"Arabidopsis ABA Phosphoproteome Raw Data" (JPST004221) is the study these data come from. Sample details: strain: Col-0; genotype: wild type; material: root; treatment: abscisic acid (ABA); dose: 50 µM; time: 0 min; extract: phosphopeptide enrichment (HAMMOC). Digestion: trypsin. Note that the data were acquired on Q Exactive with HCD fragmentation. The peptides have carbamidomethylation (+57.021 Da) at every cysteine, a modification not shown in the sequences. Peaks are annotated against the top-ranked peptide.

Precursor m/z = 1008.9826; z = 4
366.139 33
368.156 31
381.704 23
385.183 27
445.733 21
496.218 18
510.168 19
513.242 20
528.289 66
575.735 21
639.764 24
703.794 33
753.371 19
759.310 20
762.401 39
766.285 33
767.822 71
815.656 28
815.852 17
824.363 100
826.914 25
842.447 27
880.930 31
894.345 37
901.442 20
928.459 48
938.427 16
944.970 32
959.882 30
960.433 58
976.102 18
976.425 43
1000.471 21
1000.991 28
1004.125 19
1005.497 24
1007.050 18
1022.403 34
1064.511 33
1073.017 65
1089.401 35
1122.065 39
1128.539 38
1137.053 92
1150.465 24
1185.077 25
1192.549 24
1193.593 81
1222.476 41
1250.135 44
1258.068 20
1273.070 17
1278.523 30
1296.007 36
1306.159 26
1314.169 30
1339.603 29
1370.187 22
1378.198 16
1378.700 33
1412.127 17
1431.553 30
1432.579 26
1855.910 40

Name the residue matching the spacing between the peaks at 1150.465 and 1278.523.
The match is glutamine (Q): gap 128.058, residue mass 128.059.

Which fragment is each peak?
y4 = 528.29, y6 = 762.40, y6^2+ = 381.70, y7^2+ = 445.73, y14^2+ = 880.93, y15^2+ = 944.97, y17^2+ = 1073.02, y18^2+ = 1137.05, y19^2+ = 1193.59, y20^2+ = 1250.14, y21^2+ = 1314.17, y22^2+ = 1378.20, b5 = 510.17, b7 = 766.29, b8 = 894.35, b9 = 1022.40, b10 = 1150.47, b11 = 1278.52, y16-17^2+ = 1000.47, y17-17^2+ = 1064.51, y18-17^2+ = 1128.54, y19-17^2+ = 1185.08, QQQ internal = 385.18, QQQQ internal = 513.24, y22^2+ iso1 = 1378.70

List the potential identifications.
M(+15.99)GGTM(+15.99)QQQQQQQQLLQQQQQQMQQLNQPHPQQR
Conf.: 0.99
Next best: n/a

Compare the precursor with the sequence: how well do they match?
Compared with the calculated m/z (1008.9788), the error amounts to +3.8 ppm.